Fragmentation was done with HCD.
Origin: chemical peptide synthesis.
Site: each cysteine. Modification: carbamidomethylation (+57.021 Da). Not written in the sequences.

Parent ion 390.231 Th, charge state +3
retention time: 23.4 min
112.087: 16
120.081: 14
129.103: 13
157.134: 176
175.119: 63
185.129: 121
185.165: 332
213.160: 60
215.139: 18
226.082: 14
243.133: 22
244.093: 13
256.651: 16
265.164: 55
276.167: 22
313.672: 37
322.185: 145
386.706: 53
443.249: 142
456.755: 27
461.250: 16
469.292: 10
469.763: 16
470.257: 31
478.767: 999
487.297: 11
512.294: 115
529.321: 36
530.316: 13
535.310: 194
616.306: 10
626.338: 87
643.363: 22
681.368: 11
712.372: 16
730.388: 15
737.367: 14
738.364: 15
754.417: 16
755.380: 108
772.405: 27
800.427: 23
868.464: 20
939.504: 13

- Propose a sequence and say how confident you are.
  VIALENPRTR
Confidence in the match: near certain

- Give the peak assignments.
  112.09 is imm. R-NH3 | 157.13 is int IA-CO | 175.12 is y1+ | 185.13 is int IA | 185.17 is a2+ | 213.16 is b2+ | 215.14 is int LE-CO | 226.08 is int EN-H2O | 243.13 is int LE | 244.09 is int EN | 256.65 is y4-NH3++ | 265.16 is y4++ | 276.17 is y2+ | 313.67 is y5-NH3++ | 322.19 is y5++ | 386.71 is y6++ | 443.25 is y7++ | 469.76 is y8-H2O++ | 470.26 is y8-NH3++ | 478.77 is y8++ | 512.29 is y4-NH3+ | 529.32 is y4+ | 535.31 is y9++ | 626.34 is y5-NH3+ | 643.36 is y5+ | 755.38 is y6-NH3+ | 772.41 is y6+ | 868.46 is y7-NH3+ | 939.50 is y8-NH3+

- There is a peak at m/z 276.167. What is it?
  m/z 276.167 is assigned as y2+, that is, the last 2 residues (TR), charge 1+.